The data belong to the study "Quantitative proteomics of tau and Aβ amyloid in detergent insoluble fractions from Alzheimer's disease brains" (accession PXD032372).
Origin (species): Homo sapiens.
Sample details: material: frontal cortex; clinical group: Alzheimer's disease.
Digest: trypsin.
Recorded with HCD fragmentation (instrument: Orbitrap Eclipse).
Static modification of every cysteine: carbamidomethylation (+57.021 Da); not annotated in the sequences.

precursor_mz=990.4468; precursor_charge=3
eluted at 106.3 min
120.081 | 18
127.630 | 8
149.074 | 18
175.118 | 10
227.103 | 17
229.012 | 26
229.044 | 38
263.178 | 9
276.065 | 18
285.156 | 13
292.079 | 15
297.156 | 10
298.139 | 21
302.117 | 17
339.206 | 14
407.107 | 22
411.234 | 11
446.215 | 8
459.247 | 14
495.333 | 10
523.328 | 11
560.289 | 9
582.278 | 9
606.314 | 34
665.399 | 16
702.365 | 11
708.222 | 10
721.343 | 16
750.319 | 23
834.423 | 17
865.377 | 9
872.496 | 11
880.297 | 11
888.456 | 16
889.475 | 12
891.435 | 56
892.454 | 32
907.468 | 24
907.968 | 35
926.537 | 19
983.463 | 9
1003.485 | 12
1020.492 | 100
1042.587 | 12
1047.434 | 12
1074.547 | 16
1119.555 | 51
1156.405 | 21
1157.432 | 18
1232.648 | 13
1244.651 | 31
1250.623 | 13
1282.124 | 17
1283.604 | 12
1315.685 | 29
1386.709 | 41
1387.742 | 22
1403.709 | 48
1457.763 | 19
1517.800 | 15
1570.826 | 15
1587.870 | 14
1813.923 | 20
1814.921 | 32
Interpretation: MCDP[+15.9949]GMTAFEPEALGNLVEGLDFHRF
Match probability: 0.60
Also possible: MCDPGM[+15.9949]TAFEPEALGNLVEGLDFHRF - 0.40
Positional isomers that this scan does not fully resolve.
Protein match: Calcium/calmodulin-dependent protein kinase type II subunit alpha (CAMK2A, Q9UQM7)
Labelled peaks (first sequence):
1020.492,y8+
891.435,y7+
1119.555,y9+
1403.709,y12+
907.968,y16++ isotope
606.314,y4+
1814.921,y16+ isotope
907.468,y16++
407.107,b3+
298.139,internal-PEA
1156.405,b10+
1813.923,y16+
276.065,internal-CD
120.081,immonium F
302.117,internal-P[+15.9949]GM
834.423,y6+
227.103,internal-EP
1282.124,y23++
721.343,y5+
292.079,b2+
1570.826,y14-NH3+
459.247,y3+
1232.648,y10+
285.156,internal-LGN
880.297,b8+
702.365,y12++
708.222,b6+
560.289,y9++